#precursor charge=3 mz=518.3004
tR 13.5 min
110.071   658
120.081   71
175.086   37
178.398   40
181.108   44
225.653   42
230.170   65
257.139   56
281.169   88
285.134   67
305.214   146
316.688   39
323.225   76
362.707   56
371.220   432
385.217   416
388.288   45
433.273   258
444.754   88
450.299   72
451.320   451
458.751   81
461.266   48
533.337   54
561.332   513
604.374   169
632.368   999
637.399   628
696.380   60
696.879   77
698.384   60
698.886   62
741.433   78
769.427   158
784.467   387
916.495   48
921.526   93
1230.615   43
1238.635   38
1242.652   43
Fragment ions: y1 (451.320), y2 (637.399), y3 (784.467), y4 (921.526), y4^2 (461.266), b1 (433.273), b2 (561.332), b3 (632.368), b4 (769.427), b4^2 (385.217), b5 (916.495), b5^2 (458.751), a2 (533.337), a3 (604.374), a4 (741.433), internal HF-CO (257.139), internal HF (285.134), imm. H (110.071), imm. F (120.081), tag ion (305.214)
Putative peptide: (tmtpro)-QQAHFWK(tmtpro), probability 0.99
Elemental formula: C61[13C]14H111N15[15N]4O16; Error: -0.9 ppm; Intensity explained: 78%; Cleavages seen: 6 of 6; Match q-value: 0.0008; From protein: Large ribosomal subunit protein uL15 (RPL28, P02406); Position in protein: 64-70; Taxon: Saccharomyces cerevisiae; Order not fixed by the main ion series: none

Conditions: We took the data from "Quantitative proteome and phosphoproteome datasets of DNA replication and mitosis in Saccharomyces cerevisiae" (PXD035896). Taxon: Saccharomyces cerevisiae. Experimental condition: strain: W303; material: cells; genotype: wild type; medium: YEPD (yeast extract, peptone, glucose); method: TMT isobaric labelling. Digestion was done with trypsin. How were the ions fragmented? By HCD.